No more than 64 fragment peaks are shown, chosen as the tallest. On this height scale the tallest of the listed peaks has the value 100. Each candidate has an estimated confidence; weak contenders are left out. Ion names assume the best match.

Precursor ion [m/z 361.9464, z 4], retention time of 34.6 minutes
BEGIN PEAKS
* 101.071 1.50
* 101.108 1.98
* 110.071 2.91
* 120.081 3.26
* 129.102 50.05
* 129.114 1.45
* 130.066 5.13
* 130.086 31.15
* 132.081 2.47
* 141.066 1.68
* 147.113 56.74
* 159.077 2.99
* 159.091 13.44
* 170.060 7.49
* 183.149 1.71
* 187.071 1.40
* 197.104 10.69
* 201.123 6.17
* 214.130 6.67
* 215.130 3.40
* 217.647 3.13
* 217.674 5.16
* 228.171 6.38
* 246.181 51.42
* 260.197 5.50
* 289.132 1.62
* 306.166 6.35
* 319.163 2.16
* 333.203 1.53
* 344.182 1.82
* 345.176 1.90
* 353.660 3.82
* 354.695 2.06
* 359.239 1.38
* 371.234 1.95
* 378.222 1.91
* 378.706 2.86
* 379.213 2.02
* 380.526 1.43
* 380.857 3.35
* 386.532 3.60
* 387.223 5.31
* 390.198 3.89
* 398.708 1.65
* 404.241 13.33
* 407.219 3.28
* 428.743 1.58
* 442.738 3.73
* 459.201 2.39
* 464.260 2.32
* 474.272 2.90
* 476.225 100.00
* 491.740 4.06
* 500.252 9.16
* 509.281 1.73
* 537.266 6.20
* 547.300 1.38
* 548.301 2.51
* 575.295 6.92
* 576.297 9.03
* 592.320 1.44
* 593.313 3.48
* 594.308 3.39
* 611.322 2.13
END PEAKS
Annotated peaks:
147.113,y1 +K
260.197,y2 +L
187.071,b2 +GE
378.706,b7²⁺
442.738,b8²⁺ +Q
500.252,b9²⁺ +D
129.102,y1-H2O
130.086,y1-NH3
215.130,y3-NH3²⁺
491.740,b9-NH3²⁺
159.077,a2
101.071,imm Q
101.108,imm K
129.114,imm R
159.091,imm W
Leading candidate: GESRRVAQDWLK (almost certain)
Molecular formula: C62H101N21O19 | Theoretical neutral mass: 1443.7583 Da | Error: -1.2 ppm | Cleavages seen: 6 of 11 | Protein match: MICOS complex subunit Mic60 (Immt, Q8CAQ8) | Taxon: Mus musculus

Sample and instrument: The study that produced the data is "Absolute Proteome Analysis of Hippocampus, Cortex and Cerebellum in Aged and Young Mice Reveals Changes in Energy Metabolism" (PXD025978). The specimen is from Mus musculus. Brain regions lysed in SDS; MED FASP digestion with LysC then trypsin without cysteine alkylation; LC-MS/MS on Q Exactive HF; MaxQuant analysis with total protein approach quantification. Sample conditions: strain: C57BL/10J; extract: SDS lysate, MED FASP LysC and trypsin digest. Proteolysis was carried out with trypsin. Run on Q Exactive HF, fragmented with HCD.